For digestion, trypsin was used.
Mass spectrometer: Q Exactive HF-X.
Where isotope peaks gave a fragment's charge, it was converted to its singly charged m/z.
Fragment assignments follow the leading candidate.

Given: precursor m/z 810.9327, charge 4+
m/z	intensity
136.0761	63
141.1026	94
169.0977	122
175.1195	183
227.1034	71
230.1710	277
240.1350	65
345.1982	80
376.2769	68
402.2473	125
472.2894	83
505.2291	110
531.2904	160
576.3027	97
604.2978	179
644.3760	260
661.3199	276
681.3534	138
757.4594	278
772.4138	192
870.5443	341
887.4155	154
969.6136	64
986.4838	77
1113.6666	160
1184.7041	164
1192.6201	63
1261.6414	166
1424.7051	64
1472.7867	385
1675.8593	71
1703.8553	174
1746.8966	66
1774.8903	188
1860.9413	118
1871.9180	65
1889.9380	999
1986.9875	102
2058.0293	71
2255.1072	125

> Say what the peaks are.
141.1026  PA-CO internal
169.0977  PA internal
175.1195  y_1
227.1034  PE internal
230.1710  whole tag
240.1350  PAA internal
345.1982  b_1
402.2473  y_3
505.2291  b_2
531.2904  y_4
576.3027  a_3
604.2978  b_3
644.3760  y_5
661.3199  b_4
757.4594  y_6
772.4138  b_10++
870.5443  y_7
887.4155  b_6
969.6136  y_8
986.4838  b_7
1113.6666  y_10
1184.7041  y_11
1472.7867  b_9
1675.8593  a_11
1703.8553  b_11
1746.8966  a_12
1774.8903  b_12
1871.9180  b_13-NH3
2255.1072  b_18-NH3

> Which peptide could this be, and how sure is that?
(tmt)-DC(cam)VGPEVEK(tmt)AC(cam)ANPAAGSVILLENLR, near certain

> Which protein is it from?
Phosphoglycerate kinase 1 (PGK1, P00558), residues 98 to 123.